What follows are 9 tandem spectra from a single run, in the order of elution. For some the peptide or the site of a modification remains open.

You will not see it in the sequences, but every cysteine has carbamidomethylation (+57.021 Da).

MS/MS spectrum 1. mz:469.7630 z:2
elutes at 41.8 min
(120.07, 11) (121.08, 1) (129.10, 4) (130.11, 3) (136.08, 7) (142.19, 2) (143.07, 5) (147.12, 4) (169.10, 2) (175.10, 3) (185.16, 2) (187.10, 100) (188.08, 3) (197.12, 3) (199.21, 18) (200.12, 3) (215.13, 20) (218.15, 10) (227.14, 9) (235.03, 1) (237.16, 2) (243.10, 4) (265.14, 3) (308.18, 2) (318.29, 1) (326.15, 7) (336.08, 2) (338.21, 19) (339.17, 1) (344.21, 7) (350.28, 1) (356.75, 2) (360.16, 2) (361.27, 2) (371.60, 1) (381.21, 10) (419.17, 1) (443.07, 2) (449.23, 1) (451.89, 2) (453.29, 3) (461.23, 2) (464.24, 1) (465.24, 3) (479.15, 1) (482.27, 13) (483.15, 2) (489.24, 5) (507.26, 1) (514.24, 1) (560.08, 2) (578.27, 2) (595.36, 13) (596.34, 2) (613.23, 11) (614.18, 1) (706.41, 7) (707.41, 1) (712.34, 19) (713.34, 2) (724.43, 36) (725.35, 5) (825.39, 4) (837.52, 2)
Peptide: TLEITYAK 99%
Calculated monoisotopic mass: 937.5120 Da
Annotation: [(129.10, "y1-H2O"), (136.08, "Imm-Y"), (147.12, "y1"), (187.10, "a2"), (197.12, "b2-H2O"), (215.13, "b2"), (218.15, "y2"), (326.15, "b3-H2O"), (344.21, "b3"), (381.21, "y3"), (465.24, "y4-NH3"), (482.27, "y4"), (483.15, "y4 iso1"), (578.27, "y5-NH3"), (595.36, "y5"), (596.34, "y5 iso1"), (706.41, "y6-H2O"), (724.43, "y6"), (725.35, "y6 iso1"), (837.52, "y7")]

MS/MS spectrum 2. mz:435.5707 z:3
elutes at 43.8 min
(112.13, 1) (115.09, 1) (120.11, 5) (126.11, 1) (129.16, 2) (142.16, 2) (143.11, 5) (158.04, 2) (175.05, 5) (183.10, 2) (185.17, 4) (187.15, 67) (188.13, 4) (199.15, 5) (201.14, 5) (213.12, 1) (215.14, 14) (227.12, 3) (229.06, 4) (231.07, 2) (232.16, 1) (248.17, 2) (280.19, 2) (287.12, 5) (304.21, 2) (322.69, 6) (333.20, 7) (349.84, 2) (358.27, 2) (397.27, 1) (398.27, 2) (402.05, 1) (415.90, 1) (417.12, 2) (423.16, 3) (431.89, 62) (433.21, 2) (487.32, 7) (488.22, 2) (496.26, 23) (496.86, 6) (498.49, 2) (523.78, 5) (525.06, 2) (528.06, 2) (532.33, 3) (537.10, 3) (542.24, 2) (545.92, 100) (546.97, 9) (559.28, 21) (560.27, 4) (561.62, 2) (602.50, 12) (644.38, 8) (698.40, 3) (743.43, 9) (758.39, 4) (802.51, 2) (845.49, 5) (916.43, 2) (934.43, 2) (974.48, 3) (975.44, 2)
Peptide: TLVEFRPETGR 99%
Calculated monoisotopic mass: 1303.6884 Da
Annotation: [(120.11, "Imm-F"), (175.05, "y1"), (187.15, "a2"), (215.14, "b2"), (280.19, "y5(2+)"), (333.20, "y3"), (431.89, "y7(2+)"), (496.26, "y8(2+)"), (545.92, "y9(2+)"), (559.28, "y5"), (560.27, "y5 iso1"), (602.50, "y10(2+)"), (698.40, "y6-NH3"), (974.48, "y8-NH3"), (975.44, "y8-NH3 iso1")]

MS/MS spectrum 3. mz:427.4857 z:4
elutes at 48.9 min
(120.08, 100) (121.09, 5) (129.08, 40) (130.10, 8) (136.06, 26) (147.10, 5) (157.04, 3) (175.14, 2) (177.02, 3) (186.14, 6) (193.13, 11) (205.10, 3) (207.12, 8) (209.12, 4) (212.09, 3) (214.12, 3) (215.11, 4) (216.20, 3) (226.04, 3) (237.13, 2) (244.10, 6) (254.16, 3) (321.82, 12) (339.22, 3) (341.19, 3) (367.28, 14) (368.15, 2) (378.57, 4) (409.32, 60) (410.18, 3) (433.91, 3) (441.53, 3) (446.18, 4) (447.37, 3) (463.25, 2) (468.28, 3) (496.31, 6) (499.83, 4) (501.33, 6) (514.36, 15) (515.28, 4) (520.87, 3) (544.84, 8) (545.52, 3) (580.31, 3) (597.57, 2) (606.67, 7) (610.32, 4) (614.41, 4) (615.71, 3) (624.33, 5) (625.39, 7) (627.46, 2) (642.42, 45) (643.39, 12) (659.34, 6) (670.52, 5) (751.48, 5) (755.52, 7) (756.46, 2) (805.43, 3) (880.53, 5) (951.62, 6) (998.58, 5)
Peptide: FGYKNVNEIPRIEK 90%
Calculated monoisotopic mass: 1705.9152 Da
Annotation: [(120.08, "Imm-F"), (129.08, "y1-H2O"), (136.06, "Imm-Y"), (147.10, "y1"), (205.10, "b2"), (321.82, "y5(2+)"), (496.31, "b4"), (499.83, "y8(2+)"), (610.32, "b5"), (642.42, "y5"), (643.39, "y5 iso1"), (670.52, "y11(2+)"), (755.52, "y6"), (756.46, "y6 iso1"), (998.58, "y8")]

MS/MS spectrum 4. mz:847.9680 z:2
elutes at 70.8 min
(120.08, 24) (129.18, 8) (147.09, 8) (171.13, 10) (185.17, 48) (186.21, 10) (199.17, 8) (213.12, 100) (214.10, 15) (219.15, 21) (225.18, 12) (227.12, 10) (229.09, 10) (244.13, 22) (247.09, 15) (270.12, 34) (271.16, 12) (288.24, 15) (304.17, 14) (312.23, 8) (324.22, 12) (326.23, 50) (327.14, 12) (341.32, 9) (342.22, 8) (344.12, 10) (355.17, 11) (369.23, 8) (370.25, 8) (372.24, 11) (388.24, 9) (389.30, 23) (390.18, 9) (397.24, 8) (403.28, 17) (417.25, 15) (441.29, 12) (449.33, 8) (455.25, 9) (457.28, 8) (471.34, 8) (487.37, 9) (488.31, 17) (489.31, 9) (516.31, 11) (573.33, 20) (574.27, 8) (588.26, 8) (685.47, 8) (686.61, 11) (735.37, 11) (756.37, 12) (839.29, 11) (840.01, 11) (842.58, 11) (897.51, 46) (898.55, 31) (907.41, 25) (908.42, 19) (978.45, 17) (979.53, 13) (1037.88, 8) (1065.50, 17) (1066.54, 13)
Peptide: VLIVEDEPNLGQQLK 95%
Calculated monoisotopic mass: 1693.9251 Da
Annotation: [(129.18, "y1-H2O"), (147.09, "y1"), (185.17, "a2"), (213.12, "b2"), (326.23, "b3"), (370.25, "y3-H2O"), (388.24, "y3"), (397.24, "a4"), (449.33, "y8(2+)"), (516.31, "y4"), (573.33, "y5"), (574.27, "y5 iso1"), (685.47, "y12(2+)"), (686.61, "y6"), (839.29, "prec-H2O(2+)"), (897.51, "y8"), (898.55, "y8 iso1")]

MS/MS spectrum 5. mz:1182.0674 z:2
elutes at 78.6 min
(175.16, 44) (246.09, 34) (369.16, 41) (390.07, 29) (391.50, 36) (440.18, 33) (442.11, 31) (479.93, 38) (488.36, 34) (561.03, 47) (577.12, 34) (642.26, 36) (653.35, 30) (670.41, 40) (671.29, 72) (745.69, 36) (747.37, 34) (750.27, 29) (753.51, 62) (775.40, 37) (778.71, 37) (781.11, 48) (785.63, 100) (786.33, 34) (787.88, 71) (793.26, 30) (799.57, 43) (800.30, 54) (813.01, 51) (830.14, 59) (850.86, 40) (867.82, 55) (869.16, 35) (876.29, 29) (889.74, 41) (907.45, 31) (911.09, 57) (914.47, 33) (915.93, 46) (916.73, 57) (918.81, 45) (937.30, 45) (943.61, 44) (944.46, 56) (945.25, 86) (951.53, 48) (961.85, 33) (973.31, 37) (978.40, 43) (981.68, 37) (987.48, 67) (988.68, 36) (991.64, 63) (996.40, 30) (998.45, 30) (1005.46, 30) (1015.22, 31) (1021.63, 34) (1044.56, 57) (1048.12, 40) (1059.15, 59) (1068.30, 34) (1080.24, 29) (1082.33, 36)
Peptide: unassigned

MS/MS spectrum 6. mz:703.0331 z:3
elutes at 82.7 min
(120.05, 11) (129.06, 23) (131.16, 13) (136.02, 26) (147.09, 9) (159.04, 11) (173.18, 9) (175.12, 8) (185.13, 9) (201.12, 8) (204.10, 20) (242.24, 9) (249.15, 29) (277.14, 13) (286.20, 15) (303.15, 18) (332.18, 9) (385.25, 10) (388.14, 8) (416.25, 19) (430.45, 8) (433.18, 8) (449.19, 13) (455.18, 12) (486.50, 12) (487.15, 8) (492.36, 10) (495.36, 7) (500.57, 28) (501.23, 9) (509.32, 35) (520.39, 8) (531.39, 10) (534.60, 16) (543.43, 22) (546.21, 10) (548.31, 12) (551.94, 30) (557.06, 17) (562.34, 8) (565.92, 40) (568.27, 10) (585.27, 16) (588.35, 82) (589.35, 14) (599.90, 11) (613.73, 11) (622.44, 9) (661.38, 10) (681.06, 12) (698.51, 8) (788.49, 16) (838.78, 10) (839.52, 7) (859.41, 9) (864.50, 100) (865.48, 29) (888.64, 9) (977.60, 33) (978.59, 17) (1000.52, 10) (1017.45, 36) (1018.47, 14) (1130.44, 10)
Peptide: SANCLKNDNIIYIGDLVGK 99%
Calculated monoisotopic mass: 2106.0779 Da
Annotation: [(131.16, "a2"), (136.02, "Imm-Y"), (147.09, "y1"), (159.04, "b2"), (204.10, "y2"), (286.20, "y3-NH3"), (303.15, "y3"), (416.25, "y4"), (433.18, "b4"), (509.32, "b9(2+)"), (531.39, "y5"), (546.21, "b5"), (565.92, "b10(2+)"), (588.35, "y6"), (589.35, "y6 iso1"), (622.44, "b11(2+)"), (864.50, "y8"), (865.48, "y8 iso1"), (977.60, "y9"), (978.59, "y9 iso1"), (1017.45, "b9"), (1018.47, "b9 iso1"), (1130.44, "b10")]

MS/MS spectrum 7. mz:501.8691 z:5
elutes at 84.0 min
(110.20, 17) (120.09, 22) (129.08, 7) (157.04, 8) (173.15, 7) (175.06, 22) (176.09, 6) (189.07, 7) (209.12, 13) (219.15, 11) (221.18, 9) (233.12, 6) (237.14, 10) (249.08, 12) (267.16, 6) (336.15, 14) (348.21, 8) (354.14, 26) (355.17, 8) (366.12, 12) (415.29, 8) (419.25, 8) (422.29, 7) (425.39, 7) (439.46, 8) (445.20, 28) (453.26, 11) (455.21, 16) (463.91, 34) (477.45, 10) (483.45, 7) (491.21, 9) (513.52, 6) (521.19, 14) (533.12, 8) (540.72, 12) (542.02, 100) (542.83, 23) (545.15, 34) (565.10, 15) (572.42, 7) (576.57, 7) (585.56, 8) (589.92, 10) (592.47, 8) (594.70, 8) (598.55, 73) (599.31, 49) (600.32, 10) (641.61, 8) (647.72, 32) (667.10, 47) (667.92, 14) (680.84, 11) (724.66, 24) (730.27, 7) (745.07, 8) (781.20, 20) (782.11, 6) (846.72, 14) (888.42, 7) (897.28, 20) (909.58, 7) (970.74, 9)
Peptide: ISEHVFTMLDHIGVPTHFIRR 99%
Calculated monoisotopic mass: 2504.3111 Da
Annotation: [(110.20, "Imm-H"), (120.09, "Imm-F"), (173.15, "a2"), (175.06, "y1"), (415.29, "y6(2+)"), (445.20, "y11(3+)"), (463.91, "y7(2+)"), (483.45, "y12(3+)"), (513.52, "y8(2+)"), (542.02, "y9(2+)"), (598.55, "y10(2+) or y15(3+)"), (647.72, "y16(3+)"), (667.10, "y11(2+)"), (724.66, "y12(2+)"), (781.20, "y13(2+)"), (846.72, "y14(2+)"), (897.28, "y15(2+)"), (909.58, "y7-NH3"), (970.74, "y16(2+)")]

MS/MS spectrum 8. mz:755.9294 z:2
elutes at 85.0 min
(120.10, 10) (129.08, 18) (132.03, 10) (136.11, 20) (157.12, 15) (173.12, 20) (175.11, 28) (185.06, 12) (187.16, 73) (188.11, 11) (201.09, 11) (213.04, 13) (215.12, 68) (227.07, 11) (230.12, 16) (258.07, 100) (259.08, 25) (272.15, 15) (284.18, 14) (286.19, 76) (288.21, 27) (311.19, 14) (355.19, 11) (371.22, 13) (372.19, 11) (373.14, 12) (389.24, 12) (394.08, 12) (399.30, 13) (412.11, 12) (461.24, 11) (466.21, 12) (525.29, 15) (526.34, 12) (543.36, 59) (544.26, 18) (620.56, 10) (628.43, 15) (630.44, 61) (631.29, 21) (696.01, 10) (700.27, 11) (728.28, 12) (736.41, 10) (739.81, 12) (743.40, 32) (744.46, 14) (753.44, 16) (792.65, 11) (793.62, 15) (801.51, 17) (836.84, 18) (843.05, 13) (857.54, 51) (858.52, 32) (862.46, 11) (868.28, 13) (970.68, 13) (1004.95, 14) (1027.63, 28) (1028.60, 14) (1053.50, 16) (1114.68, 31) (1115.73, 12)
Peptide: no confident match

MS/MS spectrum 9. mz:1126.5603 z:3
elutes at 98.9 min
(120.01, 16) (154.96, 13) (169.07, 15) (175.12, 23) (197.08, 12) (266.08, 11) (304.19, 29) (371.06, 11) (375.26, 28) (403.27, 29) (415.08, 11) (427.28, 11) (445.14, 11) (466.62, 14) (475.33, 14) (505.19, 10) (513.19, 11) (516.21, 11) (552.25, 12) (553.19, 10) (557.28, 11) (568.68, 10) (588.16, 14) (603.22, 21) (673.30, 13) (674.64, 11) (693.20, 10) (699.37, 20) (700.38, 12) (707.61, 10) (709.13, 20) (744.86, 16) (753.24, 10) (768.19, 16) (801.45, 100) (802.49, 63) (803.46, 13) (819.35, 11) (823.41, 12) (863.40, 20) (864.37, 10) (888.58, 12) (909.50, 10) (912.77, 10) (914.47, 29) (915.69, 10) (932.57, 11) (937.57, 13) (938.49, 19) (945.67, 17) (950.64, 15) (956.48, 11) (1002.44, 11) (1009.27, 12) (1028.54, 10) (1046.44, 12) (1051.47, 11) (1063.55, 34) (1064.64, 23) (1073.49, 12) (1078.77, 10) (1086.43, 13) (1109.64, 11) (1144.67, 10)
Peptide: unassigned

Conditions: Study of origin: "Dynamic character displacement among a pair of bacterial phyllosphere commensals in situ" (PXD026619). The study covers Rhizobium sp. Leaf68 and Sphingomonas sp. Leaf257. Peptides were produced with trypsin as the protease. These are HCD spectra acquired on Orbitrap Fusion. Low-resolution MS/MS; allow 0.5 m/z on fragment masses.